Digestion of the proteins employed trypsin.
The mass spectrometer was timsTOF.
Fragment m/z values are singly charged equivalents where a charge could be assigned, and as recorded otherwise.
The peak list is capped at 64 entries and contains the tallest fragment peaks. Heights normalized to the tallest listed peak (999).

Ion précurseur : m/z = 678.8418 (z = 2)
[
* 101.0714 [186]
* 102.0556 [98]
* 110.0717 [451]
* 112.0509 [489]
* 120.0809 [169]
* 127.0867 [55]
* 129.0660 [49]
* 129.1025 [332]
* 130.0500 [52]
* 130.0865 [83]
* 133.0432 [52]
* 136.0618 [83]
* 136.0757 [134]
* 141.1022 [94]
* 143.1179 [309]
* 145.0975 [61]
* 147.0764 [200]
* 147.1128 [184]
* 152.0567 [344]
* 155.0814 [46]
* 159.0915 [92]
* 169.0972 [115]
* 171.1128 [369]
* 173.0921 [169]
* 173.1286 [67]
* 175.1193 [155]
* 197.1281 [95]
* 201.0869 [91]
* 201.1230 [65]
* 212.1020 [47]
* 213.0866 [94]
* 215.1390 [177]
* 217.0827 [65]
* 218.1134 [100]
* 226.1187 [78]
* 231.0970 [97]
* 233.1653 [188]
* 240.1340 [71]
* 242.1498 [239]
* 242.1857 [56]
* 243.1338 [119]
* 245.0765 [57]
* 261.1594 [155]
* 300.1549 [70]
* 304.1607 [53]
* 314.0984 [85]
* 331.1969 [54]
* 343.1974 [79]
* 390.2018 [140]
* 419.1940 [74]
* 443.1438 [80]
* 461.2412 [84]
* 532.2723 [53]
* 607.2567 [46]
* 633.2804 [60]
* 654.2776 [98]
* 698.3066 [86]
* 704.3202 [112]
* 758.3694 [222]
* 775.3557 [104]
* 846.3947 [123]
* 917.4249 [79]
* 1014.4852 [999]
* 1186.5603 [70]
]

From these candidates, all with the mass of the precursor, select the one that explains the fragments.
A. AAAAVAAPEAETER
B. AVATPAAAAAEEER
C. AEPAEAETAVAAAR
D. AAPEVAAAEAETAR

B; AVATPAAAAAEEER.

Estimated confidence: secure, 99%
Annotated peaks:
mz,ion
175.1193,y1
304.1607,y2
633.2804,y5
704.3202,y6
775.3557,y7
846.3947,y8
917.4249,y9
1014.4852,y10
1186.5603,y12
171.1128,b2
242.1498,b3
343.1974,b4
143.1179,a2
240.1340,internal-PAA
102.0556,imm(E)